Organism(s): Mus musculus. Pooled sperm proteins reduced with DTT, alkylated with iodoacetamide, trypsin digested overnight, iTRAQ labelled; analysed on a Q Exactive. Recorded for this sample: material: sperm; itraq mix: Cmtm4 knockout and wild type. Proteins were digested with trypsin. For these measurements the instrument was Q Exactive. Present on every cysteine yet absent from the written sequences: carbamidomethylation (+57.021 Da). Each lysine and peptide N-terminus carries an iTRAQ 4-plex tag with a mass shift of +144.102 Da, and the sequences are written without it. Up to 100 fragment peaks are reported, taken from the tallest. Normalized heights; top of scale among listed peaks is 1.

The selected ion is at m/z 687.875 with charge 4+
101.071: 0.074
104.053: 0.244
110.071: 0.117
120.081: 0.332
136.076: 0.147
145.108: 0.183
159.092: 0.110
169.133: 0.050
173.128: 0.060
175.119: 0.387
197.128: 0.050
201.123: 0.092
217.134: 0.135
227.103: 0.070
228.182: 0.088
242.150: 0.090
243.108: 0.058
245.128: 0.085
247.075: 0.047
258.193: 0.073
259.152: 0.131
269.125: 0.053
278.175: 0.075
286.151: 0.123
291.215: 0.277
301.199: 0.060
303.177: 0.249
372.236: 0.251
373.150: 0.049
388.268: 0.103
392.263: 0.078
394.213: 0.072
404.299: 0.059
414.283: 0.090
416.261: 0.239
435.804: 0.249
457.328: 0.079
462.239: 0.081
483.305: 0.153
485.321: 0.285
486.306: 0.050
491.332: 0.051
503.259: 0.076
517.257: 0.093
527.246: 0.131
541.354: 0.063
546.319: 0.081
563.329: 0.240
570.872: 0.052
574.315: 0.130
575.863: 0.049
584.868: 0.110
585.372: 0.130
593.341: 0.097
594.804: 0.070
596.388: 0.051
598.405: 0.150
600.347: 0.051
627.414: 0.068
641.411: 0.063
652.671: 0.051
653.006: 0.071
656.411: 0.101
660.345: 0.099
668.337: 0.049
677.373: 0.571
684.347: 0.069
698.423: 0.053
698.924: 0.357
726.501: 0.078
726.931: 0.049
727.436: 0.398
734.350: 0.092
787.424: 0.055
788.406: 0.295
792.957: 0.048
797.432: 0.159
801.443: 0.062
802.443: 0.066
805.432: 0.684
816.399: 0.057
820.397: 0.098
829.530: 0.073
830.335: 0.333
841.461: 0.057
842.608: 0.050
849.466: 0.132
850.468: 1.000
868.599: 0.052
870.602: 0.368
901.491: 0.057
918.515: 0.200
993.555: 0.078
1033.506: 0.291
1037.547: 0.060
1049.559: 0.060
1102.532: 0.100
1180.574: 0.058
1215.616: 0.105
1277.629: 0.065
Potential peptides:
1. NLILKPGGSLDGMDMLQNFLQR (confident)
Modified residues: only the fixed ones
Elemental formula: C115[13C]6H202N32[15N]2O34S2
Calculated monoisotopic mass: 2747.4706 Da
Bond coverage: 19 of 21
From protein: Neurolysin, mitochondrial (Nln, Q91YP2)
Species: Mus musculus
Annotated peaks:
ion	m/z
b14++	850.468
y6	805.432
y5	677.373
b12++	727.436
y1	175.119
b5	870.602
b11++	698.924
immonium F	120.081
y6-NH3	788.406
b3	485.321
b2	372.236
y2	303.177
b5++	435.804
immonium M	104.053
y4	563.329
y3	416.261
y7	918.515
whole tag	145.108
b4	598.405
b1	259.152
int. PGGSLD	527.246
b9++ M+1	585.372
y2-NH3	286.151
b9++	584.868
y5-NH3	660.345
int. SL	201.123
int. LQ	242.150
a3	457.328
int. LQNF	503.259
immonium Q	101.071
b8++	541.354
b10++	641.411
int. SL-CO	173.128
y8	1049.559
int. QN	243.108
b14-H2O++	841.461
y7-NH3	901.491
a5	842.608
b9-H2O++	575.863
b13++	792.957
int. MD	247.075